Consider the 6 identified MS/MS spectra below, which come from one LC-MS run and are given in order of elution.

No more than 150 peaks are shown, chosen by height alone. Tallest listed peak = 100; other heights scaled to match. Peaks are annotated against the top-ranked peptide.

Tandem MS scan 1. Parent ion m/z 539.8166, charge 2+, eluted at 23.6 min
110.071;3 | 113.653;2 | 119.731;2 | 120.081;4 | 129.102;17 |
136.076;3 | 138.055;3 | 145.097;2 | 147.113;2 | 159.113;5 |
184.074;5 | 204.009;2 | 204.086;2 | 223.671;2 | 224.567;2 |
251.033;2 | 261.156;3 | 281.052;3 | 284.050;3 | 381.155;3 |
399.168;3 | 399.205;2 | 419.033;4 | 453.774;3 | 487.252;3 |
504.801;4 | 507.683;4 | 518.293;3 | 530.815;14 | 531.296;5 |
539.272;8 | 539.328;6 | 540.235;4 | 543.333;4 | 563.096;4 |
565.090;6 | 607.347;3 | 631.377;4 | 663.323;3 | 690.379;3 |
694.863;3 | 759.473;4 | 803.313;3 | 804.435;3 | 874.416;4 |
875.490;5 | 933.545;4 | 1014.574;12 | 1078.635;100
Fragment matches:
m/z 129.102: y1-H2O
m/z 530.815: parent-H2O++
m/z 631.377: y5
m/z 120.081: immonium F
m/z 759.473: y6
m/z 543.333: b5-H2O
m/z 453.774: y7++
m/z 518.293: y4
m/z 690.379: b6
m/z 261.156: y2
m/z 147.113: y1
m/z 145.097: a2
ID: ATFKLEKNK
ID confidence: 0.99
Not ruled out: nothing close
Molecular formula: C49H83N13O14 | Cleavages seen: 7 of 8 | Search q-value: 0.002 | Protein's organism: Homo sapiens | Precursor neutral mass: 1077.619 Da

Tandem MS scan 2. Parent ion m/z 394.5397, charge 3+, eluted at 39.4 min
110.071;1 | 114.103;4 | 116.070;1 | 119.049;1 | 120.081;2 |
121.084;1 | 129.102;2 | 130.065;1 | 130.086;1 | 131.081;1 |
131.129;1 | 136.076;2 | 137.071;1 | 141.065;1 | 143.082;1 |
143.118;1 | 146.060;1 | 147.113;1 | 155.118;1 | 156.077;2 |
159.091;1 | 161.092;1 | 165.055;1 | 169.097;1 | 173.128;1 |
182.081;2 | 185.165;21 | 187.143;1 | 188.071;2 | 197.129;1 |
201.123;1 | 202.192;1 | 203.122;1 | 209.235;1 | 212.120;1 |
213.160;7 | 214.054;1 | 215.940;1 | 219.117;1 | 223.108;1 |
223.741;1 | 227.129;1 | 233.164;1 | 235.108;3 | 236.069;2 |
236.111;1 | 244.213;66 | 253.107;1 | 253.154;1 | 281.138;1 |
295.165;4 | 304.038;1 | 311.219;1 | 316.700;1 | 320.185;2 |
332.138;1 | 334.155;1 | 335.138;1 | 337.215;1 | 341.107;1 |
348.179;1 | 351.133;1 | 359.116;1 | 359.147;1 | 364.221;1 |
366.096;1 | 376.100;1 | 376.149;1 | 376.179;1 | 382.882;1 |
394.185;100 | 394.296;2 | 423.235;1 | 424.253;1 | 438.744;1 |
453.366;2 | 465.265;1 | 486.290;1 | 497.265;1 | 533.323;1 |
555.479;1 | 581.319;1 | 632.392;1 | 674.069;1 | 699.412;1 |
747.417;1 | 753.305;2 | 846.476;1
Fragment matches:
m/z 129.102: y1-H2O
m/z 316.700: y5++
m/z 846.476: y7
m/z 130.086: y1-NH3
m/z 747.417: y6
m/z 465.265: y8-CH4SO++
m/z 632.392: y5
m/z 497.265: y8++
m/z 147.113: y1
m/z 533.323: y4
m/z 161.092: a2
ID: STM[+15.9949]VDVRVMK
ID confidence: 0.90
Not ruled out: nothing close
Molecular formula: C48H88N14O16S2 | Cleavages seen: 6 of 9 | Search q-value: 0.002 | Protein's organism: Homo sapiens | Precursor neutral mass: 1180.597 Da

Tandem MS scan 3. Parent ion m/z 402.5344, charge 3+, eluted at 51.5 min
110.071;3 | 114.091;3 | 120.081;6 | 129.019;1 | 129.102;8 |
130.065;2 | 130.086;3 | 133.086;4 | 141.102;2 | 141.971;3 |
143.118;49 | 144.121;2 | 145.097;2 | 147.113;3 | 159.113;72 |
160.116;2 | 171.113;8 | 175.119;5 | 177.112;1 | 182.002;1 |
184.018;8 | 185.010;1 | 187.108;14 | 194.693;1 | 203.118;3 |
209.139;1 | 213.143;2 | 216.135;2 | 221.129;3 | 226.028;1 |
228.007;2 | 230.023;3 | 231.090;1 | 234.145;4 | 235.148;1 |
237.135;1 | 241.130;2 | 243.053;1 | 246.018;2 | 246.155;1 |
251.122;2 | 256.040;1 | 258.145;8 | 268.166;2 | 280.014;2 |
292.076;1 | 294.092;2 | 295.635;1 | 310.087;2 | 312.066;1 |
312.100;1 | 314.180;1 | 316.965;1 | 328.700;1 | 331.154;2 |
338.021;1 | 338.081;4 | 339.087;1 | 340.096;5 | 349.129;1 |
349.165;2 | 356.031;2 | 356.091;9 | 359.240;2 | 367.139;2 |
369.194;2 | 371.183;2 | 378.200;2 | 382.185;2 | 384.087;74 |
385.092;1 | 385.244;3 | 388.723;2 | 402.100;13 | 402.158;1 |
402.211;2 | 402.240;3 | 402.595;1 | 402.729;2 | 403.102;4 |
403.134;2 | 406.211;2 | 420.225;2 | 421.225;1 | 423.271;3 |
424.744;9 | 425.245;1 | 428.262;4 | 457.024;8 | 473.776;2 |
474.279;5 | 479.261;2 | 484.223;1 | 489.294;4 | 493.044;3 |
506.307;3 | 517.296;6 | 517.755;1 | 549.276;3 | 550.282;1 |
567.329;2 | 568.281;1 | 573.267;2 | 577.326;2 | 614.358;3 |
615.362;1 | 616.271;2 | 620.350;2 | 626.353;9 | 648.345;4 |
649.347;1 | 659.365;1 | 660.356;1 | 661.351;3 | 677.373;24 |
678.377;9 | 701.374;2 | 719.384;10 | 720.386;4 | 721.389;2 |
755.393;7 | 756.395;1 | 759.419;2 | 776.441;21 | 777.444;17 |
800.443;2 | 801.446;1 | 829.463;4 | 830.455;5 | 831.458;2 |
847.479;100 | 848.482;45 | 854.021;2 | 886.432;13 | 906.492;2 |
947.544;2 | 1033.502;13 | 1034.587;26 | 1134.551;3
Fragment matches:
m/z 1033.502: y7
m/z 886.432: y6
m/z 626.353: y4
m/z 755.393: y5
m/z 120.081: immonium F
m/z 175.119: y1
m/z 489.294: y3
m/z 110.071: immonium H
m/z 1134.551: y8
m/z 145.097: a2
m/z 378.200: y5++
m/z 369.194: y5-H2O++
m/z 756.395: y5 M+1
ID: ATFMEHWKR
ID confidence: 0.90
Not ruled out: nothing close
Molecular formula: C55H80N16O13S | Cleavages seen: 7 of 8 | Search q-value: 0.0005 | Protein's organism: Homo sapiens | Precursor neutral mass: 1204.581 Da

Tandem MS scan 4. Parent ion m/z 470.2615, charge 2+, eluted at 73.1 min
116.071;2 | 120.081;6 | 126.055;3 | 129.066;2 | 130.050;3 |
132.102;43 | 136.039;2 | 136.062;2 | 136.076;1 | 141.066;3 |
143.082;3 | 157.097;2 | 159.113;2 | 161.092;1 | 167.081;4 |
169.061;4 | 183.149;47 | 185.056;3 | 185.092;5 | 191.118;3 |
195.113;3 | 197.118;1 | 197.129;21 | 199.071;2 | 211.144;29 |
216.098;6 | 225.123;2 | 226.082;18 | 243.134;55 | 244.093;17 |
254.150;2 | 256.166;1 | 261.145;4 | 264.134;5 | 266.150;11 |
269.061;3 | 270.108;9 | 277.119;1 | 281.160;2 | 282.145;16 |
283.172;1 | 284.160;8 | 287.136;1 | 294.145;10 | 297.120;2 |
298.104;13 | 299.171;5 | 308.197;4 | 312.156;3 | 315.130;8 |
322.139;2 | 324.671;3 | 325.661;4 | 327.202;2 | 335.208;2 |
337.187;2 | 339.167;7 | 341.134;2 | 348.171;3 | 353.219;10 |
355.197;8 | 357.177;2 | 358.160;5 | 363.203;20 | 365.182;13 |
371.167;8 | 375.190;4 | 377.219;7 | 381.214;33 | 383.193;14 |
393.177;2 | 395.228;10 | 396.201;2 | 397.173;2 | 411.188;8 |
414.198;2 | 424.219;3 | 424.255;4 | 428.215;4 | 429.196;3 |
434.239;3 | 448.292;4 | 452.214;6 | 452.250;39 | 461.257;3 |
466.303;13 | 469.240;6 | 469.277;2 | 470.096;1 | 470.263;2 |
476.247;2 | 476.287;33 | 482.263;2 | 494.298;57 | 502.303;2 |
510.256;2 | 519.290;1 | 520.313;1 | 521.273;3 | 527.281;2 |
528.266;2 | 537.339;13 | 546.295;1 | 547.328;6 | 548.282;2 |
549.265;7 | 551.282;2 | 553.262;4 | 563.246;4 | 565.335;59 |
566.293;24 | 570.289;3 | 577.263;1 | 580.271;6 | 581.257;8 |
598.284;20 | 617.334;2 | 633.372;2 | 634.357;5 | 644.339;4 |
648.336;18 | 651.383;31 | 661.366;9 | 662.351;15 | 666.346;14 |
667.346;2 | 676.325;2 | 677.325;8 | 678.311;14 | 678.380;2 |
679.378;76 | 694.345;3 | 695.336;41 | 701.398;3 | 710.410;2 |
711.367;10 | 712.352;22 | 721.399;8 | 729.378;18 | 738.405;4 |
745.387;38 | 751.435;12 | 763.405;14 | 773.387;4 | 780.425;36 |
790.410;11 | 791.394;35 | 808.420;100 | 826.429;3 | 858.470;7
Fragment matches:
m/z 808.420: b8
m/z 679.378: b7
m/z 565.335: b6
m/z 494.298: b5
m/z 243.134: y2-H2O
m/z 183.149: a2
m/z 132.102: y1
m/z 452.250: int PPSVA
m/z 780.425: a8
m/z 791.394: b8-NH3
m/z 476.287: b5-H2O
m/z 381.214: int PPSV
m/z 651.383: a7
m/z 211.144: b2
m/z 566.293: int PPSVAN
m/z 712.352: y7-NH3
m/z 598.284: int PSVANE
m/z 729.378: y7
m/z 226.082: int NE-H2O
m/z 244.093: int NE
m/z 282.145: int PPS
m/z 662.351: b7-NH3
m/z 466.303: a5
m/z 537.339: a6
m/z 790.410: b8-H2O
m/z 266.150: int PSV-H2O
m/z 395.228: b4
m/z 711.367: y7-H2O
m/z 661.366: b7-H2O
m/z 315.130: int ANE
m/z 355.197: int PSVA
m/z 284.160: int PSV
m/z 377.219: b4-H2O
m/z 216.098: int NE-CO
m/z 547.328: b6-H2O
m/z 469.240: int PSVAN
m/z 264.134: int PPS-H2O
m/z 185.092: int PS
m/z 358.160: y3-NH3
m/z 375.190: y3
m/z 261.145: y2
m/z 167.081: int PS-H2O
m/z 428.215: y4-H2O
m/z 308.197: b3
m/z 826.429: y8
m/z 195.113: int PP
m/z 461.257: parent-H2O++
m/z 429.196: y4-NH3
m/z 357.177: y3-H2O
m/z 297.120: int ANE-H2O
m/z 414.198: int VANE
m/z 470.263: parent++
m/z 528.266: y5-NH3
m/z 527.281: y5-H2O
m/z 157.097: int PS-CO
ID: LPPSVANEL
ID confidence: 0.99
Not ruled out: nothing close
Molecular formula: C42H70N10O14 | Cleavages seen: 8 of 8 | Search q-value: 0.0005 | Protein's organism: Homo sapiens | Precursor neutral mass: 938.508 Da

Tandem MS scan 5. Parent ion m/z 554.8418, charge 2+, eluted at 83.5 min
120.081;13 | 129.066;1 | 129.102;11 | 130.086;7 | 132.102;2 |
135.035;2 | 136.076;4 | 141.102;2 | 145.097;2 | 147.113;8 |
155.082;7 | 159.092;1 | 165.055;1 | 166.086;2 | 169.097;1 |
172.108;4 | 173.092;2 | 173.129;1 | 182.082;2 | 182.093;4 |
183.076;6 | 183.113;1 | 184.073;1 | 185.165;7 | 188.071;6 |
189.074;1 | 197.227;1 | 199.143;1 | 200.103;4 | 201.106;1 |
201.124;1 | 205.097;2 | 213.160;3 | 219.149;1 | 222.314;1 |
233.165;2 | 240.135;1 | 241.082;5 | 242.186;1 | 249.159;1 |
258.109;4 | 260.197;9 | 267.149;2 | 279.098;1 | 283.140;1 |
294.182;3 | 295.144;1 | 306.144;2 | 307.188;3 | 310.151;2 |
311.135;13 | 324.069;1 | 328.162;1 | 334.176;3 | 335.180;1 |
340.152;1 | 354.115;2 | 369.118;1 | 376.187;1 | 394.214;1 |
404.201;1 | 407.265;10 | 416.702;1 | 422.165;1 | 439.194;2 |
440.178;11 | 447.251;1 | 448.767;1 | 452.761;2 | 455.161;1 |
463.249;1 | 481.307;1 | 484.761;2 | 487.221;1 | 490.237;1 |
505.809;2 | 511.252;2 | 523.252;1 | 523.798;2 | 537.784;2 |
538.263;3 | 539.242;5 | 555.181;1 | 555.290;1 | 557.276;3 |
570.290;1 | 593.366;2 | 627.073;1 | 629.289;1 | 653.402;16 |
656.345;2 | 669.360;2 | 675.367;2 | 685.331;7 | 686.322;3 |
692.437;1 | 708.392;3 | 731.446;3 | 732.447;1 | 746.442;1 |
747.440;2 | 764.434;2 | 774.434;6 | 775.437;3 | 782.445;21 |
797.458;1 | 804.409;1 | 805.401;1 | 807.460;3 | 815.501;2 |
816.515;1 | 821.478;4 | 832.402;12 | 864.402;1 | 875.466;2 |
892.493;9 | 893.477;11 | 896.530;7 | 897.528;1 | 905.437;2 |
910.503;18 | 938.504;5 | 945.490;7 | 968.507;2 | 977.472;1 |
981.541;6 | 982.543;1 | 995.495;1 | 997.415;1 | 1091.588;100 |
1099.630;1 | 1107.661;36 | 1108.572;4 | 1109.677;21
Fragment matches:
m/z 120.081: immonium F
m/z 185.165: a2
m/z 896.530: y7
m/z 213.160: b2
m/z 294.182: y2
m/z 815.501: b7
m/z 166.086: y1
m/z 669.360: y5
m/z 797.458: y6
m/z 448.767: y7++
m/z 570.290: y4
m/z 897.528: y7 M+1
ID: VLVKVFEKF
ID confidence: 0.90
Not ruled out: nothing close
Molecular formula: C56H89N11O12 | Cleavages seen: 6 of 8 | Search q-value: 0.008 | Protein's organism: Homo sapiens | Precursor neutral mass: 1107.669 Da
Apparently also in the isolation window: QAQEVFFLK [z=2] - y1 147.113, b2 200.103, y2 260.197, b3 328.162, y3 407.265, y5 653.402, y6 782.445, y7 910.503, y8 981.541

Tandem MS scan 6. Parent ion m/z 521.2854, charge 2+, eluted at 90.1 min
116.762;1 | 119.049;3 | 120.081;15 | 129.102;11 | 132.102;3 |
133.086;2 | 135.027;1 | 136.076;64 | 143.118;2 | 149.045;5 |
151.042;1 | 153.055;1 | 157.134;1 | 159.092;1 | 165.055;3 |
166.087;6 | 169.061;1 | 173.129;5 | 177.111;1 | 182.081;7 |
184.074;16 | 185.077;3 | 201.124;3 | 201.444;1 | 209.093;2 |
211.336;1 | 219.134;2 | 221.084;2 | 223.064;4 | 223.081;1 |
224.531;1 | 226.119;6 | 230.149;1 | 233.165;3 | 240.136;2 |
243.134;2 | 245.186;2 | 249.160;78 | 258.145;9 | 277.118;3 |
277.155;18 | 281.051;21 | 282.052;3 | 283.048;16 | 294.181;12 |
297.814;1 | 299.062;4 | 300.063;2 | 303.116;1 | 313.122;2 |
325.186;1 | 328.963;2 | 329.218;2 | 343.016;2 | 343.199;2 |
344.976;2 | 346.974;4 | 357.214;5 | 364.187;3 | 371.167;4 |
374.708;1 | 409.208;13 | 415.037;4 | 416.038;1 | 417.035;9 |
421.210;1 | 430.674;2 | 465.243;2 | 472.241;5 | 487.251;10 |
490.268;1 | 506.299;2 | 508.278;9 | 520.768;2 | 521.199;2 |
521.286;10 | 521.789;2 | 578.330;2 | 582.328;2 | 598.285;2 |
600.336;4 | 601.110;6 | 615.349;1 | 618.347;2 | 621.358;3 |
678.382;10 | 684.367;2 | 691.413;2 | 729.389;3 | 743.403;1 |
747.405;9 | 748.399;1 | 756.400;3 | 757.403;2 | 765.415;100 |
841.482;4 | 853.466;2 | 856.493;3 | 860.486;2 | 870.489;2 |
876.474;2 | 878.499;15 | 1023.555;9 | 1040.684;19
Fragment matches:
m/z 765.415: y7
m/z 249.160: a2
m/z 136.076: immonium Y
m/z 277.155: b2
m/z 878.499: y8
m/z 120.081: immonium F
m/z 409.208: y3
m/z 294.181: y2
m/z 521.286: parent++
m/z 678.382: y6
m/z 258.145: int LSG
m/z 747.405: y7-H2O
m/z 508.278: y4
m/z 166.087: y1
m/z 357.214: int SGLV
m/z 173.129: int LS-CO
m/z 364.187: b3
m/z 201.124: int LS
m/z 621.358: y5
m/z 860.486: y8-H2O
m/z 343.199: int VDK
m/z 240.136: int LSG-H2O
m/z 521.789: parent++ M+1
m/z 615.349: b6-H2O
m/z 490.268: y4-H2O
m/z 421.210: b4
ID: YLSGLVDKF
ID confidence: 0.99
Not ruled out: nothing close
Molecular formula: C50H76N10O14 | Cleavages seen: 8 of 8 | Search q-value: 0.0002 | Protein's organism: Homo sapiens | Precursor neutral mass: 1040.556 Da

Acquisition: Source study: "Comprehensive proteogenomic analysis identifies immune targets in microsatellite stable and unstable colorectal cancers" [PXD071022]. Sample source (organism): Homo sapiens. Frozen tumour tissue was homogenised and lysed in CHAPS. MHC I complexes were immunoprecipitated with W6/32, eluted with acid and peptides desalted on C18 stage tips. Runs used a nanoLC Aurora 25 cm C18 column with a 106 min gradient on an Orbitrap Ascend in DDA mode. Recorded for this sample: material: primary tumor tissue (colon); clinical group: gastrointestinal stromal tumor; extract: HLA class I peptides (W6/32 immunoprecipitation). No protease was used to prepare these peptides. Analysis was carried out on Orbitrap Ascend.